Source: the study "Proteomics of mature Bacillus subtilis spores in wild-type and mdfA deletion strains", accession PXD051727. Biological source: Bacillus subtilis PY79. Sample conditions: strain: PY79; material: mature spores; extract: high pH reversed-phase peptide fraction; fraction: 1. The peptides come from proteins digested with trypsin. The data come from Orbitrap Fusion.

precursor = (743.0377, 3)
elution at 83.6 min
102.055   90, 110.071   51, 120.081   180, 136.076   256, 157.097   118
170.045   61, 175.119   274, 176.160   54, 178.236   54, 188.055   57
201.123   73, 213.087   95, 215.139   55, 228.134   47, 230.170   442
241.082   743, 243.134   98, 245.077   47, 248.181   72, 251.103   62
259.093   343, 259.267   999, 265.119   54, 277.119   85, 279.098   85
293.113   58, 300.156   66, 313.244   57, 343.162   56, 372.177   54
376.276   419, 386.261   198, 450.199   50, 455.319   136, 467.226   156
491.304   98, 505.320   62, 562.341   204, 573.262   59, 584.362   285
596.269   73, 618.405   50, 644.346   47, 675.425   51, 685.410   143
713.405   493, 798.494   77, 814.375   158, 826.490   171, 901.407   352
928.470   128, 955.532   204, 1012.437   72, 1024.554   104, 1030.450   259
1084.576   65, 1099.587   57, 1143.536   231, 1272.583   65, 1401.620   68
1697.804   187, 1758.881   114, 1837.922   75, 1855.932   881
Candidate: (+229.16)-SALPK(+100.02)EELESAFEYER
Reliability: fairly confident
PTMs: a TMT 6/10/11-plex tag on the N-terminus and succinylation on K5
Elemental formula: C96[13C]4H152N21[15N]O35
Calculated mass: 2226.0895 Da
Cleavages seen: 10 of 15
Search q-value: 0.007
From protein: Spore coat protein I (cotI, O34656)
Residues: 332-347
Species: Bacillus subtilis
Residues the ladder does not order: S1-K5, Y14-E15
Marked peaks: y1 175.12; y3 467.23; y4 596.27; y5²⁺ 372.18; y6 814.38; y7 901.41; y8 1030.45; y9 1143.54; y10 1272.58; y11 1401.62; b5 826.49; b6 955.53; b7 1084.58; y3-NH3 450.20; y8-H2O 1012.44; a5 798.49; immonium E 102.06; immonium F 120.08; immonium Y 136.08; cleaved tag 230.17